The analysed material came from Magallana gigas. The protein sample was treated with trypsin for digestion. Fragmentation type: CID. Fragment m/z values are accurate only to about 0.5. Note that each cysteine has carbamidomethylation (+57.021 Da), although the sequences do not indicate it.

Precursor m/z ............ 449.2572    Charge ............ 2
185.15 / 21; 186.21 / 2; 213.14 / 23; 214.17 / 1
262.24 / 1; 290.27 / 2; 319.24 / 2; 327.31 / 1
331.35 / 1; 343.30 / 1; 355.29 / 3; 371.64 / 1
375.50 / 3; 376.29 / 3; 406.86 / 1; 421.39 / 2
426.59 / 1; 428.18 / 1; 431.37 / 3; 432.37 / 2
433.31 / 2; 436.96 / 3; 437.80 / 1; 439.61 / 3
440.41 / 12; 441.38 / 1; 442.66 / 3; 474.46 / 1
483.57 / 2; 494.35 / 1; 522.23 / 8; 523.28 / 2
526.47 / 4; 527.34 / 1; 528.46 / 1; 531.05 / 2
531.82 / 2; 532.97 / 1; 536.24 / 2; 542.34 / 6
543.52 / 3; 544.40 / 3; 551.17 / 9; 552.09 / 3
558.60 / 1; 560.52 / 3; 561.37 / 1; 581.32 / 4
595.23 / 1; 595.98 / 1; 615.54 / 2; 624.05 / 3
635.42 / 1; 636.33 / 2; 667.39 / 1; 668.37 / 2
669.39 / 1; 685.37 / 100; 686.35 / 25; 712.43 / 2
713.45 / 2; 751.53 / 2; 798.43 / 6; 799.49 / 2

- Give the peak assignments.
  685.37 = y5+, 686.35 = y5+ iso1, 213.14 = b2+, 185.15 = a2+, 440.41 = precursor-H2O++, 522.23 = y4+, 798.43 = y6+, 376.29 = b3+, 523.28 = b4+, 799.49 = y6+ iso1

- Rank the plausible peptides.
  VLYFLDK
Match confidence: near certain

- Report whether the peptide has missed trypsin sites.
  No.